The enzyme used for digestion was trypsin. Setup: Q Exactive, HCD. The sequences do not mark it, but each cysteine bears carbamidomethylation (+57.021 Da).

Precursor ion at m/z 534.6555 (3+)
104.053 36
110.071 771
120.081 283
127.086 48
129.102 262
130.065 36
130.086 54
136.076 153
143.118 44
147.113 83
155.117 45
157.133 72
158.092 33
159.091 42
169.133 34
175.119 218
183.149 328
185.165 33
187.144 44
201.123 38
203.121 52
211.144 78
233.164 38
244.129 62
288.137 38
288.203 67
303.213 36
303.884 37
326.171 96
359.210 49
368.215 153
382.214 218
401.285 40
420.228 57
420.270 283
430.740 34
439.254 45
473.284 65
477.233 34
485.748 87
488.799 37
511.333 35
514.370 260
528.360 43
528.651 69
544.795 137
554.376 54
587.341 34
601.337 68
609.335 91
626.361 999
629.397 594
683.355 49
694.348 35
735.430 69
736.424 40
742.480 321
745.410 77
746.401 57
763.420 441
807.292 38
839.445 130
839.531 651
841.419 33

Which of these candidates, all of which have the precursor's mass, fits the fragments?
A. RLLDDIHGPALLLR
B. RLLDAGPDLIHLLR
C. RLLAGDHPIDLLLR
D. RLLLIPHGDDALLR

C = RLLAGDHPIDLLLR.

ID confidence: 99%
Fragment matches: 110.07 imm. H, 127.09 b2-NH3++, 158.09 y1-NH3, 175.12 y1, 183.15 internal PI-CO, 211.14 internal PI, 288.20 y2, 326.17 internal PID, 382.21 b7++, 401.29 y3, 420.27 y7++, 430.74 b8++, 439.25 internal PIDL, 488.80 y8++, 511.33 b5, 514.37 y4, 528.65 precursor-H2O+++, 544.80 b10++, 601.34 b11++, 609.34 b6-NH3, 626.36 b6, 629.40 y5, 735.43 a7, 742.48 y6, 745.41 b7-H2O, 763.42 b7, 839.53 y7